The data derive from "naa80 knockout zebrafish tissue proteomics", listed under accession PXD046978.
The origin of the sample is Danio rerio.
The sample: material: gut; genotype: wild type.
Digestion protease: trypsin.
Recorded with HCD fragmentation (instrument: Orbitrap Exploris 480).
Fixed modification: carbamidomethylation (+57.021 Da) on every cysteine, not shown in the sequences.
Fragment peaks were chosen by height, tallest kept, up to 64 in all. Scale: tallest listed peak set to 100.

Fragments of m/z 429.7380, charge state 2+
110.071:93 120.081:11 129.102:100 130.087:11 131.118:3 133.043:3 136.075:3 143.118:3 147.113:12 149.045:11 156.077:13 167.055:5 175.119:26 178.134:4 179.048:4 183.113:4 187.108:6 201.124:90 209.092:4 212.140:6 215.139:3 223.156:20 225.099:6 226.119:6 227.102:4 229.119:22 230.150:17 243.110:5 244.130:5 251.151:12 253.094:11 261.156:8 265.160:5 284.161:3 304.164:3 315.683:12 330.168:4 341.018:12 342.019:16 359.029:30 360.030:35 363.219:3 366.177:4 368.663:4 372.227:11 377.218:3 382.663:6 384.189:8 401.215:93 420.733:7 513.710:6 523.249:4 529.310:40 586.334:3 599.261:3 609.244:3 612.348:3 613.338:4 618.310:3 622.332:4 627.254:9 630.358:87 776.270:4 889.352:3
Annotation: 175.12 y1 +R | 304.16 y2 +E | 401.22 y3 +P | 529.31 y4 +K | 265.16 y4++ | 630.36 y5 +T | 315.68 y5++ | 372.23 y6++ +L | 229.12 b2 +DL | 330.17 b3 +T | 384.19 y3-NH3 | 612.35 y5-H2O | 613.34 y5-NH3 | 363.22 y6-H2O++ | 201.12 a2 | 420.73 parent-H2O++ | 209.09 internal PE-H2O | 212.14 internal TK-H2O | 215.14 internal LT | 227.10 internal PE | 230.15 internal TK
Best candidate: DLTKPER
Confidence in the match: 0.99
Modifications: none | Mass error: +0.9 ppm | Intensity explained: 47% | Backbone bonds with an ion: 6 of 6 | Species: Danio rerio | Measured neutral mass: 857.461 Da | Specificity: one end was not made by the enzyme | Order not fixed by the main ion series: none